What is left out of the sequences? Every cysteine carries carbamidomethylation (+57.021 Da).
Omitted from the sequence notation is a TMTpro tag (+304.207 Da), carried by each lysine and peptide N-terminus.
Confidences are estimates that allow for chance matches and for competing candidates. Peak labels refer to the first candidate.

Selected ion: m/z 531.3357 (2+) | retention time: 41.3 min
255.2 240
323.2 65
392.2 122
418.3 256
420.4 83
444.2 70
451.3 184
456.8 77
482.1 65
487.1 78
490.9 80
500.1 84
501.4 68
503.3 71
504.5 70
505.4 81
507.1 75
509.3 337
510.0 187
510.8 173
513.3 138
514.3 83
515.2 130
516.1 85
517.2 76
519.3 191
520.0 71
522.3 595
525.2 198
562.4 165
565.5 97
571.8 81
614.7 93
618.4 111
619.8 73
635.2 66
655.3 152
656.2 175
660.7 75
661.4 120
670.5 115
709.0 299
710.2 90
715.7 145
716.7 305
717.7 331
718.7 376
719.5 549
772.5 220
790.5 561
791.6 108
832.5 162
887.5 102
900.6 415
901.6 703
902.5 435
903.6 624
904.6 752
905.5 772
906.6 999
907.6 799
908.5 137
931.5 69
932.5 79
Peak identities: y2-NH3 = 255.2, b1 = 392.2, y4 = 444.2, b2-H2O = 487.1, b2 = 505.4, parent-H2O^2 = 522.3, b3 = 618.4, y6 = 670.5, b4 = 719.5, b5-H2O = 772.5, b5 = 790.5, b5+i = 791.6, b6 = 887.5
Top candidate: SLLTAPR, 85%; else anything else, 15%
Mods: only the fixed ones | Theoretical neutral mass: 1060.6565 Da | Explained intensity: 21% | Cleavages seen: 6 of 6 | Measured neutral mass: 1060.657 Da | Order not fixed by the main ion series: none

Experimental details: In terms of species, the sample is from Homo sapiens. The sample: material: retina (macular punch inferior to fovea); mixed in multiplex: post-mortem interval 12 h and 18 h, 7 donors; fraction: high pH fraction 29% acetonitrile. Proteolytic enzyme: trypsin. Mass spectrometer Orbitrap Eclipse, fragmentation CID. Expect fragment mass errors of up to 0.5 m/z.